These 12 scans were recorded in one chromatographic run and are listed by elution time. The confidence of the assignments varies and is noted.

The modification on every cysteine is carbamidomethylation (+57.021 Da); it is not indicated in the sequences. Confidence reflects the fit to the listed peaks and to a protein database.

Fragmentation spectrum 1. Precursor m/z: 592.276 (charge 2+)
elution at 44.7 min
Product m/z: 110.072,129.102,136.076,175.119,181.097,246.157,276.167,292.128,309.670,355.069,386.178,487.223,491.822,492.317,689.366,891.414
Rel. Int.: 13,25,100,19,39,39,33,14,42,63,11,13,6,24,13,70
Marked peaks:
- 136.076: immonium Y
- 175.119: y(1)
- 276.167: y(2)
- 292.128: b(2)
- 689.366: y(6)
- 891.414: y(8)
Match: YQSDGQLDTR as its M+1 isotope
Posterior probability: 80%
Alternative assignments: none close
Precursor neutral mass: 1182.537 Da (M+1 peak)

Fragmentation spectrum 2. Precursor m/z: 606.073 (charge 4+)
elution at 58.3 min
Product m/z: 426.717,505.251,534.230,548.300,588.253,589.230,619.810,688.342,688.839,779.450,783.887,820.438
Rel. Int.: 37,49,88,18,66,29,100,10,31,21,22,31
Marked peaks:
- 426.717: y(6)²⁺
- 619.810: y(10)²⁺
- 688.342: y(11)²⁺
- 688.839: y(11)²⁺ M+1
- 779.450: b(7)
Match: SLRPLPDKHHGLTDTEQRYR as its M+2 isotope
Posterior probability: 60%
Alternative assignments: none close
Precursor neutral mass: 2420.263 Da (M+2 peak)

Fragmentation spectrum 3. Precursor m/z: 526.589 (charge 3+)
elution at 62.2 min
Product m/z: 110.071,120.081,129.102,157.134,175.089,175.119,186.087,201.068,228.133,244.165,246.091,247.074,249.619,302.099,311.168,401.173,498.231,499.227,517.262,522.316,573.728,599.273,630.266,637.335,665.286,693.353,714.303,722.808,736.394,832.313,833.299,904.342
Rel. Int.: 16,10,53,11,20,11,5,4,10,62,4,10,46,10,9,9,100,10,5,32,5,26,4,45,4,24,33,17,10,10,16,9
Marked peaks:
- 110.071: immonium H
- 175.119: y(1)
- 228.133: int(VQ)
- 249.619: y(4)²⁺
- 401.173: y(3)
- 498.231: y(4)
- 599.273: y(5)
- 637.335: b(6)
- 714.303: y(6)
- 736.394: b(7)
Match: IGHTVEVQDTPEN[Ammonia-loss]R
Posterior probability: 70%
Alternative assignments: none close
Precursor neutral mass: 1576.745 Da

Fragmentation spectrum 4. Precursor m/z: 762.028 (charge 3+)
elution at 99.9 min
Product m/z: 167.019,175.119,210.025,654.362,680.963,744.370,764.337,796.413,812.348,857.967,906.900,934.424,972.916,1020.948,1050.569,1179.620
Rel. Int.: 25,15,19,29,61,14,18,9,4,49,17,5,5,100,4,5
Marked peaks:
- 175.119: y(1)
- 680.963: y(17)³⁺
- 764.337: y(12)²⁺
- 812.348: y(6)
- 906.900: y(15)²⁺
- 1020.948: y(17)²⁺
Match: KLPMVADLRDESDHENPCR as its M+2 isotope
Posterior probability: 90%
Alternative assignments: none close
Elemental formula: C93H152N30O33S2
Precursor neutral mass: 2283.062 Da (M+2 peak)

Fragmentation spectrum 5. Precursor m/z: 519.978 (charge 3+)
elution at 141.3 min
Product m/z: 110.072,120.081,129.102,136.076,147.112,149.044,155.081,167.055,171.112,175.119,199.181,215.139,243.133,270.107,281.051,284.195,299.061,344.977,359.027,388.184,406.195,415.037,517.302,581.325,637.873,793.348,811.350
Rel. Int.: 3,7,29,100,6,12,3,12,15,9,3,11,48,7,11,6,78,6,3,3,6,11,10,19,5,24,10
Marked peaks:
- 129.102: y(1)-H2O
- 147.112: y(1)
- 171.112: b(2)
- 284.195: b(3)
- 517.302: y(10)²⁺
- 581.325: y(12)²⁺
- 637.873: y(13)²⁺
Match: IGLLGAN[Deamidated]GTGKTTLLK
Posterior probability: 75%
Alternative assignments: none close
Precursor neutral mass: 1556.912 Da

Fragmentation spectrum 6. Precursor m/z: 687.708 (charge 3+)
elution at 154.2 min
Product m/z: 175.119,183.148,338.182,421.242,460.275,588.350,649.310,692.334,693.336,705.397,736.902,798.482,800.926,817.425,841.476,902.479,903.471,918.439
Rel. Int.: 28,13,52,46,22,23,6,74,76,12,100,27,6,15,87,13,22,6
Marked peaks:
- 421.242: y(8)²⁺
- 460.275: y(4)
- 588.350: b(6)
- 798.482: b(8)
- 800.926: b(15)²⁺
- 841.476: y(8)
Match: FKLAGAPLYEEPNAVAIEK as its M+1 isotope
Posterior probability: 60%
Alternative assignments: none close
Precursor neutral mass: 2060.102 Da (M+1 peak)

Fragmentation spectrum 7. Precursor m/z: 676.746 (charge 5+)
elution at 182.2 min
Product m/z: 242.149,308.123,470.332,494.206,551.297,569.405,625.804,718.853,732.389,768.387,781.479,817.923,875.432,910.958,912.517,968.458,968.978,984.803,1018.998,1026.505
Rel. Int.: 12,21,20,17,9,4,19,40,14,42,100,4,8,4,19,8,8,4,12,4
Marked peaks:
- 625.804: y(11)²⁺
- 718.853: y(13)²⁺
- 768.387: y(14)²⁺
- 817.923: y(15)²⁺
- 875.432: y(16)²⁺
- 910.958: y(17)²⁺
- 968.458: y(18)²⁺
- 984.803: y(28)³⁺
- 1018.998: y(19)²⁺
- 1026.505: y(9)
Match: ALLQTACAAKEALTDADVVSVSHGAWHGELTR as its M+2 isotope
Posterior probability: 90%
Alternative assignments: none close
Elemental formula: C145H233N43O48S
Precursor neutral mass: 3378.694 Da (M+2 peak)

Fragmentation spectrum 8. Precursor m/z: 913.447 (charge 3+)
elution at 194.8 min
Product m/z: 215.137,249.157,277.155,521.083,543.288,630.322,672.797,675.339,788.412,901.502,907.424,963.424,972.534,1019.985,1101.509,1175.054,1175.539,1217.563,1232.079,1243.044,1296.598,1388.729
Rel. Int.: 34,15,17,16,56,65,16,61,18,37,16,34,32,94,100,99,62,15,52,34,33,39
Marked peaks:
- 672.797: b(12)²⁺
- 788.412: y(13)-H2O²⁺
- 907.424: precursor-NH3³⁺
- 963.424: b(17)²⁺
- 1019.985: b(18)²⁺
- 1101.509: b(19)²⁺
- 1175.054: b(20)²⁺
Match: GNDRDEGRFPAEPQENILYFIEK as its M+1 isotope
Posterior probability: 30%
Alternative assignments: GNERDDGRFPAEPQENILYFIEK as its M+1 isotope, 25%
More than one sequence is compatible with the scan.
Precursor neutral mass: 2737.319 Da (M+1 peak)

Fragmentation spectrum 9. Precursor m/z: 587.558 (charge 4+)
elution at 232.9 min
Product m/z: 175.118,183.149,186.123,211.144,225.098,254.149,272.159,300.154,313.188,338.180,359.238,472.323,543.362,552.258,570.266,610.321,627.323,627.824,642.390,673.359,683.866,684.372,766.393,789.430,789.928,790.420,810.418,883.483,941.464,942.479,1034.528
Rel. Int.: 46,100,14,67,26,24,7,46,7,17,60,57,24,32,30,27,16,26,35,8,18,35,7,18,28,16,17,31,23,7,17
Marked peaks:
- 175.118: y(1)
- 272.159: a(3)
- 300.154: b(3)
- 359.238: y(3)
- 472.323: y(4)
- 543.362: y(5)
- 610.321: y(11)²⁺
- 1034.528: y(9)
Match: ADLVQQLDMLGKFDNDALLAR as its M+1 isotope
Posterior probability: 85%
Alternative assignments: none close
Elemental formula: C102H168N28O33S
Precursor neutral mass: 2346.203 Da (M+1 peak)

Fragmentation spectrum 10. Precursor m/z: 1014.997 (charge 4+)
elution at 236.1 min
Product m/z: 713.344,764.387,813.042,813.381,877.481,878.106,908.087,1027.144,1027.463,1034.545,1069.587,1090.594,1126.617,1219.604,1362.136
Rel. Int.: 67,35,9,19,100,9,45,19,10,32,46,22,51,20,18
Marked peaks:
- 764.387: y(6)
- 813.042: b(21)³⁺
- 813.381: b(21)³⁺ M+1
- 877.481: y(7)
- 908.087: b(24)³⁺
- 1090.594: y(9)
Match: MDHAQALQAPTTHRHDYVSNYVADLENVIDFDVIR as its M+3 isotope
Posterior probability: 55%
Alternative assignments: none close
Precursor neutral mass: 4055.959 Da (M+3 peak)

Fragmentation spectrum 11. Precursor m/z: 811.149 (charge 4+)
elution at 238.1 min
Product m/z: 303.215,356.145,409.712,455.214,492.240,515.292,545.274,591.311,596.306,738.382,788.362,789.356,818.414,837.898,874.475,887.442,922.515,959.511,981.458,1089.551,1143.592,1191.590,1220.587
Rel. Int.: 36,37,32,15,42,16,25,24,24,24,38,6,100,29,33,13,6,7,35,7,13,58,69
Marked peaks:
- 356.145: int(PEE)
- 455.214: int(PEEV)
- 492.240: y(6)
- 545.274: b(9)²⁺
- 591.311: y(7)
- 596.306: y(12)²⁺
- 738.382: y(8)
- 788.362: b(13)²⁺
- 837.898: b(14)²⁺
- 887.442: b(15)²⁺
- 981.458: y(10)
- 1089.551: b(9)
- 1191.590: y(12)
- 1220.587: b(10)
Match: RHFYLSIDGMPEEVVFEPLNEFVGGGSSK as its M+1 isotope
Posterior probability: 50%
Alternative assignments: RHFYLSIDGMPEEVVFEPLNEFVSGGGSK as its M+1 isotope, 40%
More than one sequence is compatible with the scan.
Precursor neutral mass: 3240.567 Da (M+1 peak)

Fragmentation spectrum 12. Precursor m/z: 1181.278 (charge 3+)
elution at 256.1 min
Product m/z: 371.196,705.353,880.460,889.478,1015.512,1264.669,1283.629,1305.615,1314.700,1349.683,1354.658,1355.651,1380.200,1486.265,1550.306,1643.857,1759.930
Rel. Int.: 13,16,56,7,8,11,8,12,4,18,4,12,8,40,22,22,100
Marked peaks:
- 371.196: b(4)
- 880.460: y(15)²⁺
- 889.478: y(7)
- 1015.512: y(18)²⁺
- 1264.669: y(23)²⁺
- 1486.265: y(28)²⁺
- 1550.306: y(30)²⁺
- 1759.930: y(15)
Match: AALDAGAGGVMVALNSINGVPATSNTWLMNDLLRK as its M+1 isotope
Posterior probability: 55%
Alternative assignments: none close
Precursor neutral mass: 3540.812 Da (M+1 peak)

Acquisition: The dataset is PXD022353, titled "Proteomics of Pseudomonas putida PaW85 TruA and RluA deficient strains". Source species: Pseudomonas putida KT2440. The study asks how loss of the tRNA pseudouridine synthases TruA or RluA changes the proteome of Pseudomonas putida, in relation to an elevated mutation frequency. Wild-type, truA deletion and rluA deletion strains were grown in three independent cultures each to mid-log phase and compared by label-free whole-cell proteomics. Experimental condition: strain: PaW85 (KT2440 isogenic); material: whole cells; genotype: rluA deletion; medium: M9 glucose + casamino acids; time: mid-log phase. Protease for the digest: trypsin. Instrument of acquisition: LTQ Orbitrap XL.